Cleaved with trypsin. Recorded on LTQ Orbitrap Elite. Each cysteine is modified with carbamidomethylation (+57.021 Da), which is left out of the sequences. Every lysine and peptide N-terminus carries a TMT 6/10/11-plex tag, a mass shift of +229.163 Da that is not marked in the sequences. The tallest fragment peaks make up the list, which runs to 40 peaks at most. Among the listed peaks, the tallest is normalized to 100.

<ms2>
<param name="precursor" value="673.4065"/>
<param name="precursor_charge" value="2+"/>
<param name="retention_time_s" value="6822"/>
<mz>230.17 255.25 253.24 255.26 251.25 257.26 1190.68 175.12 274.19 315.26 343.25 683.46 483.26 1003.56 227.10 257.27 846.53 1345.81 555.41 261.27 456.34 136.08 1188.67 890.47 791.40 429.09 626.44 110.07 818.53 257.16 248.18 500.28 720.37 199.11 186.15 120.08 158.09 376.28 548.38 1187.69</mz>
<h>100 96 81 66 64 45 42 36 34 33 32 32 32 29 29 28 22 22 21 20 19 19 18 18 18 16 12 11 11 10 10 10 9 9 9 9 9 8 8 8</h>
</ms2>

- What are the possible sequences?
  {"IIVAGYPEVR": "99%"}

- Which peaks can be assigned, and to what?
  {"230.17": "whole tag", "175.12": "y1", "274.19": "y2", "315.26": "a1", "343.25": "b1", "683.46": "b5", "483.26": "y4-17", "1003.56": "y9", "846.53": "b6", "1345.81": "precursor", "555.41": "b3", "456.34": "b2", "136.08": "imm(Y)", "890.47": "y8", "791.40": "y7", "626.44": "b4", "818.53": "a6", "257.16": "y2-17", "500.28": "y4", "720.37": "y6", "158.09": "y1-17"}